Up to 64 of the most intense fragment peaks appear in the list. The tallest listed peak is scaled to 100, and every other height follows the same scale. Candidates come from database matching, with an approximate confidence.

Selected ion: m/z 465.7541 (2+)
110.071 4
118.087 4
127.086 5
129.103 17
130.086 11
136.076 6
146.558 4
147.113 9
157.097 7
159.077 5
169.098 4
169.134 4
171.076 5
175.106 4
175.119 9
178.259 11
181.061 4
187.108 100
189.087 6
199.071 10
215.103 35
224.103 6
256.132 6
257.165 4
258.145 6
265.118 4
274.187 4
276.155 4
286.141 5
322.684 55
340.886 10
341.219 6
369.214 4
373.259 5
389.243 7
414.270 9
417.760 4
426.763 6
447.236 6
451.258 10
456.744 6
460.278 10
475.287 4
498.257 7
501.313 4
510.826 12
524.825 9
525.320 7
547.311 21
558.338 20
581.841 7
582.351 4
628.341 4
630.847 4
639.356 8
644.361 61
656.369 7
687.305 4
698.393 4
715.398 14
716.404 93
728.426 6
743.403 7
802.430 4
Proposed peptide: DVASGQVVR
Probability correct: 99%
Alternative assignments: none
PTMs: none; Monoisotopic mass: 929.4930 Da; Matched intensity: 40%; Backbone bonds with an ion: 7 of 8; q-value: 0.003; Protein: WD repeat domain-containing protein 83 (WDR83, Q9BRX9); Protein's organism: Homo sapiens; Precursor neutral mass: 929.494 Da; Order taken from the database: D1-V2
Fragment matches: {"175.119": "y1", "187.108": "a2", "215.103": "b2", "257.165": "y2-NH3", "258.145": "a3", "274.187": "y2", "286.141": "b3", "373.259": "y3", "456.744": "p-H2O++", "501.313": "y4", "558.338": "y5", "628.341": "y6-NH3", "698.393": "y7-H2O", "716.404": "y7"}
Likely also present: ESAPSALEK (2+, m/z 466.24): y1 147.113, y2 276.155, y3 389.243, y4 460.278, y5 547.311, y6 644.361, y7 715.398, y8 802.430

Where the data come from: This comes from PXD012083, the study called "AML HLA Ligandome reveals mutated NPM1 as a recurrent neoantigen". This sample is of Homo sapiens origin. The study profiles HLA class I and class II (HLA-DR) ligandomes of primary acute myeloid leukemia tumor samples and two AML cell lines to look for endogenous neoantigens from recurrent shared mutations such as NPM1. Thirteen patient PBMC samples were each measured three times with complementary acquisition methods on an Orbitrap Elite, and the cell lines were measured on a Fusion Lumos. The sample: clinical group: acute myeloid leukemia; extract: HLA-bound peptides (immunoprecipitation). No protease step here; the peptides were measured undigested. Fragmented using HCD.